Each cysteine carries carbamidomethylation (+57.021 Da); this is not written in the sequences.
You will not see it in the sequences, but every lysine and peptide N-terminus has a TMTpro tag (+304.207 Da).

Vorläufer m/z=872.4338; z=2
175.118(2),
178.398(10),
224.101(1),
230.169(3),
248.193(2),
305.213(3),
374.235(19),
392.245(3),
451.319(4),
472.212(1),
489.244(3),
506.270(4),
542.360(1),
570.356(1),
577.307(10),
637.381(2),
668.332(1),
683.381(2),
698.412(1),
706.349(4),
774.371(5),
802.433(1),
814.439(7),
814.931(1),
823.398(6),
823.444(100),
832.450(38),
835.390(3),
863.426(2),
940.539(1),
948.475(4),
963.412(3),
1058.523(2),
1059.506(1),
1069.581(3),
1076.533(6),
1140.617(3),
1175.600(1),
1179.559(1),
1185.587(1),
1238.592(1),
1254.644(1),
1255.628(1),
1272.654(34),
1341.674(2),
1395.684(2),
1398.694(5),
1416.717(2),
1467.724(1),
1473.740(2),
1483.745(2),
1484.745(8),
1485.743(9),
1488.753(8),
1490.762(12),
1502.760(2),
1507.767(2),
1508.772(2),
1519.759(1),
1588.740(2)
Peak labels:
mz,ion
175.118,y1 +R
506.270,y4 +PFS
577.307,y5 +A
706.349,y6 +E
835.390,y7 +E
948.475,y8 +L
1076.533,y9 +Q
1175.600,y10 +V
1272.654,y11 +P
472.212,b1 +S[Phospho]
668.332,b3 +PV
1238.592,b8
489.244,y4-17
1058.523,y9-18
1059.506,y9-17
1254.644,y11-18
1255.628,y11-17
570.356,b3-98
698.412,b4-98
940.539,b6-98
1069.581,b7-98
1140.617,b8-98
823.444,precursor-98^2+
863.426,precursor-18^2+
305.213,whole tag
Best candidate: S[Phospho]PVQLEEAPFSR
Estimated probability: 0.99
Modifications: phosphorylation on S1
Elemental formula: C68[13C]7H120N17[15N]2O26P
Monoisotopic mass: 1742.8565 Da
Error: -2.0 ppm
Share of listed intensity explained: 53%
From protein: Protein phosphatase 1 regulatory subunit 12C (PPP1R12C, Q9BZL4)
Protein positions: 407-418
Precursor neutral mass: 1742.853 Da
Order not fixed by the main ion series: P9-S11

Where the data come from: Organism of origin: Homo sapiens. Urea lysis, reduction/alkylation, LysC/trypsin digestion, TMTpro-18plex labelling, Fe-NTA phosphopeptide enrichment (mini-phos), StageTip desalting; nanoLC on Accucore C18 column, Orbitrap Fusion Lumos with FAIMSpro, high-resolution MS2. Experimental condition: extract: phosphopeptide enrichment (Fe-NTA). Enzymatic digestion was performed using trypsin. Which instrument and fragmentation? Orbitrap Fusion Lumos and HCD.